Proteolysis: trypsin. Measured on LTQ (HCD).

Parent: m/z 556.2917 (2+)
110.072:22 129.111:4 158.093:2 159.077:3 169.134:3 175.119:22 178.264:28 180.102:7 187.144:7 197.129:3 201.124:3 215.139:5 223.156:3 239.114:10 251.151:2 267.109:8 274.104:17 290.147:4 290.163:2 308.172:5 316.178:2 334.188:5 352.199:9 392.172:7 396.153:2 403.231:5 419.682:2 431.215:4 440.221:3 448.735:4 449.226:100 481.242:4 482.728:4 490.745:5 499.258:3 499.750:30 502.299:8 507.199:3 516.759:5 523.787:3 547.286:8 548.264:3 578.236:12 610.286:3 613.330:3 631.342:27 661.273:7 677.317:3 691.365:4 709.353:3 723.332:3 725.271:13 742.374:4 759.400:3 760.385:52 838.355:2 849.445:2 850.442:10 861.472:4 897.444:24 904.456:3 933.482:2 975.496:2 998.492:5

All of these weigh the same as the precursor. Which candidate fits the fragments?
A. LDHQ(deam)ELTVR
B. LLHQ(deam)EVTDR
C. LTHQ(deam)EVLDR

Option C.

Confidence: 0.99
Fragment annotation: y1 175.12 | y2 290.15 | y3 403.23 | y4 502.30 | y5 631.34 | y5^2+ 316.18 | y6 760.39 | y7 897.44 | y7^2+ 449.23 | y8 998.49 | y8^2+ 499.75 | b2 215.14 | b3 352.20 | b4 481.24 | b5 610.29 | b6 709.35 | y1-NH3 158.09 | y5-H2O 613.33 | y6-H2O 742.37 | y7-H2O^2+ 440.22 | y8-H2O^2+ 490.75 | b2-H2O 197.13 | b3-H2O 334.19 | a2 187.14 | parent-H2O^2+ 547.29 | internal TH 239.11 | internal HQ(deam) 267.11 | internal HQ(deam)E 396.15 | Imm-H 110.07